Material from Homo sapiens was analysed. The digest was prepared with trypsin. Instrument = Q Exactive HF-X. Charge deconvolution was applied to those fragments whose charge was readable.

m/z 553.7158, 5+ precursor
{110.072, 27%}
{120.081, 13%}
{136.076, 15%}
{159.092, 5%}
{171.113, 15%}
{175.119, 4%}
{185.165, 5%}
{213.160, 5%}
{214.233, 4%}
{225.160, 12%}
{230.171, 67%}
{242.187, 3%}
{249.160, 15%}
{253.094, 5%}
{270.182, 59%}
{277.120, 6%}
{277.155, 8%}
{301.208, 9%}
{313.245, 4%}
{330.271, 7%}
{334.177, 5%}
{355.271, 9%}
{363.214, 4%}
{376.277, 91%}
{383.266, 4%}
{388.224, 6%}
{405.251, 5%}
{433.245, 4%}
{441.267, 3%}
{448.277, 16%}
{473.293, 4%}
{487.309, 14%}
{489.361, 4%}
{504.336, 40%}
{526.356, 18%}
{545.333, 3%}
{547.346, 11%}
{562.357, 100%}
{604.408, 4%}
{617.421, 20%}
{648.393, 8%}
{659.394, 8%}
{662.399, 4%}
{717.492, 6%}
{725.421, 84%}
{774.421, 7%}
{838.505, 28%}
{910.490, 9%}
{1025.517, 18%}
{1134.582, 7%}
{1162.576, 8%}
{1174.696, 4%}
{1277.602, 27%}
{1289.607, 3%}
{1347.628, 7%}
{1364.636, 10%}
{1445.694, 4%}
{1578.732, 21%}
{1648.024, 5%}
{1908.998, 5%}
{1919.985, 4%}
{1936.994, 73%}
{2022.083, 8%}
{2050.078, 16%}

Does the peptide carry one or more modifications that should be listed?
Yes. Modification list: a TMT 6/10/11-plex tag on the N-terminus, a TMT 6/10/11-plex tag on K13 and a TMT 6/10/11-plex tag on K18.

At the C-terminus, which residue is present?
Lysine, i.e. K.

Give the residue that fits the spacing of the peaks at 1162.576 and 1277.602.
The difference is 115.026, which corresponds to aspartate (D), residue mass 115.027.

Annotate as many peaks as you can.
y1 (376.28), y2 (504.34), y3 (617.42), b1 (301.21), b2 (448.28), b3 (547.35), b4 (648.39), b6 (910.49), b7 (1025.52), b8 (1162.58), b9 (1277.60), b10 (1364.64), b12 (1578.73), y2-NH3 (487.31), b11-H2O (1445.69), a8 (1134.58), internal SVDK(+229.16) (659.39), H immonium (110.07), F immonium (120.08), intact tag (230.17)

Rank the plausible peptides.
  (+229.16)-AFVTFDDHDSVDK(+229.16)IVIQK(+229.16): near certain